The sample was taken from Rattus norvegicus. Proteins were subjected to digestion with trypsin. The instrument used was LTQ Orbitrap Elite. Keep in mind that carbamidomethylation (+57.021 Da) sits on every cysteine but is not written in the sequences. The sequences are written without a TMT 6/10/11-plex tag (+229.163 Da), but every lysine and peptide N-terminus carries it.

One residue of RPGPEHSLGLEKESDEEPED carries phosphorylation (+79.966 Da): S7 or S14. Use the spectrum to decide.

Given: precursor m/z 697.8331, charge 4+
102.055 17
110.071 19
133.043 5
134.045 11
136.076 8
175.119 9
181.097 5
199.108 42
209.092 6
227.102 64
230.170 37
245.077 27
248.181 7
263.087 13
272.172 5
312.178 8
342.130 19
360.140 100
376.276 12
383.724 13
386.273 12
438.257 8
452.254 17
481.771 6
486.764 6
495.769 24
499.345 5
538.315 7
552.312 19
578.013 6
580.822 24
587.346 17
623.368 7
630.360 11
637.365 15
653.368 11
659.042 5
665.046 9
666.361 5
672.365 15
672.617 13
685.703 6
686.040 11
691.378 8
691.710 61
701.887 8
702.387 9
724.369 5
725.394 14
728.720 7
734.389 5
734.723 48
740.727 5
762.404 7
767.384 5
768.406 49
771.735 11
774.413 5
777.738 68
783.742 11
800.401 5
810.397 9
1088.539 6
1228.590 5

The modification sits at S14, so the peptide is RPGPEHSLGLEKES[+79.9663]DEEPED. Putting the modification on S14 matches b7++ at 495.769, b8++ at 552.312 and b9++ at 580.822; putting it on S7 does not.

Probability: 99%
Peak labels:
imm(E)	102.055
imm(H)	110.071
y1	134.045
intact tag	230.170
y2-H2O	245.077
y2	263.087
y3-H2O	342.130
y3	360.140
b5++	383.724
b1	386.273
b6++	452.254
b7-H2O++	486.764
b7++	495.769
b8++	552.312
b9++	580.822
b12+++	587.346
b13+++	630.360
b10++	637.365
b11++	701.887
b11++ 13C	702.387
b15+++	724.369
b16+++	767.384
b17+++	810.397